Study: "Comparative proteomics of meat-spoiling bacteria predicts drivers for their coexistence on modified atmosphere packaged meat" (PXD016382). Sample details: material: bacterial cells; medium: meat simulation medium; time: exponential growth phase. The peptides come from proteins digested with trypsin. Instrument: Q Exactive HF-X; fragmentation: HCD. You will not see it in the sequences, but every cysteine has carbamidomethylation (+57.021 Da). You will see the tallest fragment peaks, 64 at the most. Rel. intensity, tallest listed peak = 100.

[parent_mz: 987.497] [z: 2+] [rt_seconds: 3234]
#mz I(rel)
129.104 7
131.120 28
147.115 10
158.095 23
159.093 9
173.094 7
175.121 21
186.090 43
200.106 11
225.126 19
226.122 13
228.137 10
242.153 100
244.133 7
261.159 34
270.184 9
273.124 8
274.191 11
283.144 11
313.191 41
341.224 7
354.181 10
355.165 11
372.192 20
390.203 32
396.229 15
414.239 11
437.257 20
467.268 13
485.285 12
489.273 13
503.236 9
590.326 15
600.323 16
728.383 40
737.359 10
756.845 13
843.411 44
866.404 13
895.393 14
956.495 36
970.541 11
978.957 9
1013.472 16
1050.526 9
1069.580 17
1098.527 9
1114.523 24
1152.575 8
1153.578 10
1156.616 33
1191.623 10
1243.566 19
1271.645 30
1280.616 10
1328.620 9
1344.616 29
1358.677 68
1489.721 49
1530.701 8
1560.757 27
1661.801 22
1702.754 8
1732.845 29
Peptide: IQATAMSDSLIDQYYVR
P(correct): 0.99
Calculated monoisotopic mass: 1972.9564 Da; Bond coverage: 15 of 16; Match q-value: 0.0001; Source protein: DEAD-box ATP-dependent RNA helicase CshA (cshA, A0AAW9JPV5); Organism: Carnobacterium maltaromaticum; Measured neutral mass: 1972.979 Da
Fragment matches:
158.095 y1-NH3
173.094 int AT
175.121 y1
200.106 int QA
225.126 b2-NH3
226.122 int ATA-H2O
242.153 b2
244.133 int ATA
274.191 y2
313.191 b3
372.192 int QATA
396.229 b4-H2O
414.239 b4
437.257 y3
467.268 b5-H2O
600.323 y4
728.383 y5
843.411 y6
956.495 y7
1069.580 y8
1156.616 y9
1271.645 y10
1358.677 y11
1489.721 y12
1560.757 y13
1661.801 y14
1732.845 y15